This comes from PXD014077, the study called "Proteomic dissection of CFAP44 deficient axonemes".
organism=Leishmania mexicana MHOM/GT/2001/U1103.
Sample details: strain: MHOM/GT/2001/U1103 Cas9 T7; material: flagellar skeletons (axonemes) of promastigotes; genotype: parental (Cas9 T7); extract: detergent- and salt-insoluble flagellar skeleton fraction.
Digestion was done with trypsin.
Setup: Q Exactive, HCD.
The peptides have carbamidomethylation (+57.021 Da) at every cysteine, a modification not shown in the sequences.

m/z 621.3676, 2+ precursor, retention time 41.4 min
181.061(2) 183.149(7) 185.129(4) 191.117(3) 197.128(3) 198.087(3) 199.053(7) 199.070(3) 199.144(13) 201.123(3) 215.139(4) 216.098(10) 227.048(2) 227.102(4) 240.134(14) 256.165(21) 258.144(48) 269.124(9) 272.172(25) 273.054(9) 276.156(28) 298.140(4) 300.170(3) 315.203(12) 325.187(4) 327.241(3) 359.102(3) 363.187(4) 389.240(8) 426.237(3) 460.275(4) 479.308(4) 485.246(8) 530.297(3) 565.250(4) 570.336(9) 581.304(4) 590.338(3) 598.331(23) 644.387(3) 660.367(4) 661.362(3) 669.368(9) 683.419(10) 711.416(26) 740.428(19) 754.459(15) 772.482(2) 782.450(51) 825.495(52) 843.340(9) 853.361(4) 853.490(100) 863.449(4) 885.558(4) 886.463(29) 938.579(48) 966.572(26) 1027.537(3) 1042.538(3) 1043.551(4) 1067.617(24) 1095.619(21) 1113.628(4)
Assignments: 276.156 -> y2 +EK, 389.240 -> y3 +I, 460.275 -> y4 +A, 485.246 -> b4, 598.331 -> b5 +L, 711.416 -> b6 +L, 782.450 -> b7 +A, 853.490 -> b8 +A, 966.572 -> b9 +I, 1095.619 -> b10 +E, 258.144 -> y2-H2O, 269.124 -> b2-NH3, 581.304 -> b5-NH3, 570.336 -> a5, 683.419 -> a6, 754.459 -> a7, 825.495 -> a8, 938.579 -> a9, 1067.617 -> a10, 185.129 -> int(LA), 256.165 -> int(LAA)
Proposed peptides:
- ERAQLLAAIEK (95%)
- REAQLLAAIEK (5%)
The peaks leave doubt about the order of one residue pair.
PTMs: none | Elemental formula: C54H96N16O17 | Monoisotopic mass: 1240.7139 Da | Intensity explained: 67% | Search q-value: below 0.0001 | Observed mass: 1240.721 Da | Residues the ladder does not order: E1-Q4